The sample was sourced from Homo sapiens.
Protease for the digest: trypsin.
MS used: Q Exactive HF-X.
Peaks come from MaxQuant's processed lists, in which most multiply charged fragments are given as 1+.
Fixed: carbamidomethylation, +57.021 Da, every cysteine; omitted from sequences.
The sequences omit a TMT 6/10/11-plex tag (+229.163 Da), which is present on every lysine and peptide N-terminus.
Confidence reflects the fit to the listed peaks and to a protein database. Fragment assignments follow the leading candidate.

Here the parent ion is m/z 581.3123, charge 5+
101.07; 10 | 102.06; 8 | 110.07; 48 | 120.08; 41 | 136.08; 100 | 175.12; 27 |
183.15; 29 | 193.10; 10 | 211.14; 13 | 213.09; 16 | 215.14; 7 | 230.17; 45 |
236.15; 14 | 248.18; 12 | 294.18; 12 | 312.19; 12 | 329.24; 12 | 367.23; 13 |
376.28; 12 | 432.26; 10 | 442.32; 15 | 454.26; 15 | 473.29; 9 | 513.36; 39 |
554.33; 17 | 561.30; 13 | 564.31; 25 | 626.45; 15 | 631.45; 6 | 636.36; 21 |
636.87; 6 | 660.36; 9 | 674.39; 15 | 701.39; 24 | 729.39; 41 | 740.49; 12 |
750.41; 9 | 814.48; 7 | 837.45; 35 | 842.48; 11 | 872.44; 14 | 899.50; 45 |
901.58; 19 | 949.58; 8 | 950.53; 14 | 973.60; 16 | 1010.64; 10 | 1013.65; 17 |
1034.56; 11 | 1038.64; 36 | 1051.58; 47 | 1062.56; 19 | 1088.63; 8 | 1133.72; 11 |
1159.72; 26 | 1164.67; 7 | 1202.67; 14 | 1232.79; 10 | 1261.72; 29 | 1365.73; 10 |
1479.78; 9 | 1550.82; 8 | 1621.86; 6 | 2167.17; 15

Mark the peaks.
Y immonium (136.08) | y1 (175.12) | cleaved tag (230.17) | b1 (329.24) | b2 (442.32) | b3 (513.36) | b4 (626.45) | y3 (631.45) | b5 (740.49) | y6 (973.60) | y7 (1088.63) | y8 (1202.67) | y9 (1365.73) | y10 (1479.78) | y11 (1550.82) | y12 (1621.86)

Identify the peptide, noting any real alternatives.
VIAINVDDPDAANYNDINDVKR - firm, 99%